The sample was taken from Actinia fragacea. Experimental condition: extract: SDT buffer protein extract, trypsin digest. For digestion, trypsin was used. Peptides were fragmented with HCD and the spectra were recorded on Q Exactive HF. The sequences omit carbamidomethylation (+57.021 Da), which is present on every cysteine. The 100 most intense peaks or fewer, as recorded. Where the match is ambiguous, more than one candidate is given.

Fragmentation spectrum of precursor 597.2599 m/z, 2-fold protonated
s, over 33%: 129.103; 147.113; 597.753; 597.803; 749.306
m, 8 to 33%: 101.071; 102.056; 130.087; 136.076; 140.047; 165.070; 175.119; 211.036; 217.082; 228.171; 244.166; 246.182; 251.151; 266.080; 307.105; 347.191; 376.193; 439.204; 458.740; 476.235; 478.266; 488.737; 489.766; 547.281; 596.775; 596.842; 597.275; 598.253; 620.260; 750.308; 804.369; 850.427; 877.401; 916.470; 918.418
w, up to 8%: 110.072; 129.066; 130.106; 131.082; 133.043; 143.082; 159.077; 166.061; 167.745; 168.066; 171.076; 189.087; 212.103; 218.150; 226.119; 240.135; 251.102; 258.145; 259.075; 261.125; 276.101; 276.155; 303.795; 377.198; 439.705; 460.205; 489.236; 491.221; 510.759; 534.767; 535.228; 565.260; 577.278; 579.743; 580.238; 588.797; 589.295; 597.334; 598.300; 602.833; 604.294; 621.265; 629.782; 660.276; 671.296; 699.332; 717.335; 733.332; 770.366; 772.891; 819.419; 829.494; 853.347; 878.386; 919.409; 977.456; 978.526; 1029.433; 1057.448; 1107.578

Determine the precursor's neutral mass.
With 1.00728 as the proton mass, (m/z − 1.00728) × 2 = 1192.505 Da.

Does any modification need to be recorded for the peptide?
Yes. Modification list: oxidation on M1.

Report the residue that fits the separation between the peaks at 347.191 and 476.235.
Spacing 129.044 -> glutamate (E), residue mass 129.043.

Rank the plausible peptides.
1) M[Oxidation]QNAEQEAEK, probability 99%

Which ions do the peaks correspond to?
imm(Q) at 101.071 | imm(E) at 102.056 | y1-H2O at 129.103 | y1-NH3 at 130.087 | y1-H2O M+1 at 130.106 | y1 at 147.113 | b2-CH4SO at 212.103 | y2-H2O at 258.145 | b2-NH3 at 259.075 | b2 at 276.101 | y2 at 276.155 | y3 at 347.191 | y4 at 476.235 | p-CH4SO^2 at 565.260 | y5 at 604.294 | y6 at 733.332 | y7 at 804.369 | y8 at 918.418 | y9-NH3 at 1029.433

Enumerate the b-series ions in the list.
b2.